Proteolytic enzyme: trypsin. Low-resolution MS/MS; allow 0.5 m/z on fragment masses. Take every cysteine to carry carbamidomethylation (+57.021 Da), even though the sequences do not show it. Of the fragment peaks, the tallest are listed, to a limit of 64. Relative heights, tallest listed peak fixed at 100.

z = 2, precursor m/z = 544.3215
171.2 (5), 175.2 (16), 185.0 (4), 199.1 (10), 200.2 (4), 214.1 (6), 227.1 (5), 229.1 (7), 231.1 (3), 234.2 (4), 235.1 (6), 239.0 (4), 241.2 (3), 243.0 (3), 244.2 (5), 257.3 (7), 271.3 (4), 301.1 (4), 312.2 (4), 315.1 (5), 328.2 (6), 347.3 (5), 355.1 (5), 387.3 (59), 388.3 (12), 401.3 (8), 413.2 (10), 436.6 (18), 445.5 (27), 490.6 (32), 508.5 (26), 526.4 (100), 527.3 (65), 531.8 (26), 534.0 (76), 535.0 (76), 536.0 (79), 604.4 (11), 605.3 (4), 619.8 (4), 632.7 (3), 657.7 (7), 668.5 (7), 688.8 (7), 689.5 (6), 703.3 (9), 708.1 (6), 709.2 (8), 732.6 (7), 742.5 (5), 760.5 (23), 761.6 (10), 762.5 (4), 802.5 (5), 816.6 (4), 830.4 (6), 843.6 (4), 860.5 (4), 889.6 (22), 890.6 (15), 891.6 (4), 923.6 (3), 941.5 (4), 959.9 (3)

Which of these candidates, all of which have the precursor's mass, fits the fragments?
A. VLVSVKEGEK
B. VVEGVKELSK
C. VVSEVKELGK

B, peptide VVEGVKELSK.

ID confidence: 99%
Fragment matches: 535.0 = precursor-H2O^2+, 445.5 = y8^2+, 760.5 = y7, 889.6 = y8, 890.6 = y8 13C, 604.4 = y5, 199.1 = b2, 761.6 = y7 13C, 703.3 = y6, 328.2 = b3, 347.3 = y3, 742.5 = y7-H2O, 171.2 = a2, 605.3 = y5 13C, 234.2 = y2, 923.6 = b9-H2O